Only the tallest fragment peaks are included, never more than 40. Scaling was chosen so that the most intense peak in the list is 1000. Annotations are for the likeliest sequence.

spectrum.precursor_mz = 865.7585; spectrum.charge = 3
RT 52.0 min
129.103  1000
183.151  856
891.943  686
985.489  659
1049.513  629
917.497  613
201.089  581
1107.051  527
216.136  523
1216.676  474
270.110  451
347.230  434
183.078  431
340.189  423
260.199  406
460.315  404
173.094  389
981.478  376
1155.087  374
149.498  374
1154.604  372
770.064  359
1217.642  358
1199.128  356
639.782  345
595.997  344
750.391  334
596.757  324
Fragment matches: 260.199 is y2, 347.230 is y3, 460.315 is y4, 917.497 is y8, 1216.676 is y10, 891.943 is y14²⁺, 1049.513 is y16²⁺, 201.089 is b2, 183.078 is b2-H2O, 270.110 is b3-H2O, 173.094 is a2, 216.136 is internal SK, 340.189 is internal PIE
Match: EASPIEWWDQHWIDDNILSKL - good, 90%
Chemical formula: C120H171N29O36
Error: +3.7 ppm
Explained intensity: 48%
Backbone bonds with an ion: 8 of 20
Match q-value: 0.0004

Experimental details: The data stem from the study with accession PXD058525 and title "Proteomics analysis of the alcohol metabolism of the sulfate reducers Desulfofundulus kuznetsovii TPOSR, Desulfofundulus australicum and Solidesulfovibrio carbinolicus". Recorded for this sample: material: cells; genotype: wild type; treatment: electron donor: ethanol; dose: 20 mM; medium: sulfate basal medium with cobalt and vitamin B12; time: mid-exponential phase. The digest was prepared with trypsin. Acquired on Orbitrap Exploris 480 with HCD.